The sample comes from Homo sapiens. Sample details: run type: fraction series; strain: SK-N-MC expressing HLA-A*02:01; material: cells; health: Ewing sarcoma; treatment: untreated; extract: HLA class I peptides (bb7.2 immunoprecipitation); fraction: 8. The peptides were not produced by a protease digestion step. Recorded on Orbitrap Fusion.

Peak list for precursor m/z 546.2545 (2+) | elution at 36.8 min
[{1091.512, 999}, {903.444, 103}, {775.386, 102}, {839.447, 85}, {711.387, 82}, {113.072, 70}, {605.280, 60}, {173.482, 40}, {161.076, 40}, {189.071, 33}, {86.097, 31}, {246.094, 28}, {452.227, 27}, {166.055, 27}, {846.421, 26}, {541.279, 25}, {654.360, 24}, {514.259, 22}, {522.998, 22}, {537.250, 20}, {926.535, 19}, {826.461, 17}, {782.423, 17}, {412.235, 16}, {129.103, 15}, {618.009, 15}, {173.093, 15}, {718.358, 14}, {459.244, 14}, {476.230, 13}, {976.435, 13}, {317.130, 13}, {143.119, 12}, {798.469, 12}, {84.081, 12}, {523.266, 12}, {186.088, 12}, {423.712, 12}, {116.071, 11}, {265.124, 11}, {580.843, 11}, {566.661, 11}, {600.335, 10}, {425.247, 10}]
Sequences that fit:
1. GMGAGLERM(ox)GP (prob. 0.99)
PTMs: oxidation on M9
Monoisotopic mass: 1090.4900 Da
Mass error: +4.1 ppm
Intensity explained: 84%
Bonds covered: 8 of 10
Protein: Heterogeneous nuclear ribonucleoprotein M (HNRNPM, P52272)
Protein positions: 536-546
Protein's organism: Homo sapiens
Order not shown by the fragments: G1-M2, R8-M9
Peak identities:
| m/z | ion |
|---|---|
| 116.071 | y1 |
| 173.093 | y2 |
| 476.230 | y4 |
| 605.280 | y5 |
| 718.358 | y6 |
| 775.386 | y7 |
| 846.421 | y8 |
| 423.712 | y8^2 |
| 903.444 | y9 |
| 452.227 | y9^2 |
| 189.071 | b2 |
| 246.094 | b3 |
| 317.130 | b4 |
| 976.435 | b10 |
| 412.235 | y4-CH4SO |
| 541.279 | y5-CH4SO |
| 654.360 | y6-CH4SO |
| 711.387 | y7-CH4SO |
| 782.423 | y8-CH4SO |
| 839.447 | y9-CH4SO |
| 161.076 | a2 |
| 514.259 | precursor-CH4SO^2 |
| 537.250 | precursor-H2O^2 |
| 1091.512 | precursor |
| 186.088 | int GAG |
| 86.097 | imm. L/I |